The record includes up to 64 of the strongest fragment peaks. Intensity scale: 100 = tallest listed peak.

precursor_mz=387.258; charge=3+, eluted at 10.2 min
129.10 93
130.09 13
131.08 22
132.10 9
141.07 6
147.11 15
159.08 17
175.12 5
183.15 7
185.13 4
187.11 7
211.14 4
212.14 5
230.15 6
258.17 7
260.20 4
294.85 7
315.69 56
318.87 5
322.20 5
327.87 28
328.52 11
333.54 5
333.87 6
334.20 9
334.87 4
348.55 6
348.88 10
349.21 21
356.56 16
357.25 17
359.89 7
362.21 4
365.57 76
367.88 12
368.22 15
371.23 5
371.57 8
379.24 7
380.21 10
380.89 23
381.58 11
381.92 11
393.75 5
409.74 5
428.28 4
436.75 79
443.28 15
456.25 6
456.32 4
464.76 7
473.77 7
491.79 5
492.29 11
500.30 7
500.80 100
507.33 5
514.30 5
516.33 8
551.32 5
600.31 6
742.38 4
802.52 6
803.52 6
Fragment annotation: 129.10: y_1-H2O, 130.09: y_1-NH3, 147.11: y_1, 212.14: b_2-H2O, 230.15: b_2, 260.20: y_2, 357.25: y_3, 381.58: precursor-NH3³⁺, 381.92: precursor-NH3³⁺ 13C, 393.75: b_7-NH3²⁺, 456.32: y_4, 507.33: b_9²⁺, 516.33: y_9²⁺, 802.52: y_7, 803.52: b_7
Putative peptide: KTKFAKVPLK
Reliability: 0.90
Molecular formula: C56H98N14O12; Intensity explained: 23%; Cleavages seen: 7 of 9; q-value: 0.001; Source protein: Ribosomal biogenesis protein LAS1L (LAS1L, Q9Y4W2); Residues: 130-139; Organism: Homo sapiens; Measured neutral mass: 1158.752 Da; Order taken from the database: F4-K6

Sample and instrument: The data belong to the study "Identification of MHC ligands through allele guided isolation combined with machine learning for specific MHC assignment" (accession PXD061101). Organism: Homo sapiens. No protease was added before measurement. The mass spectrometer used was Q Exactive, with HCD as the fragmentation method.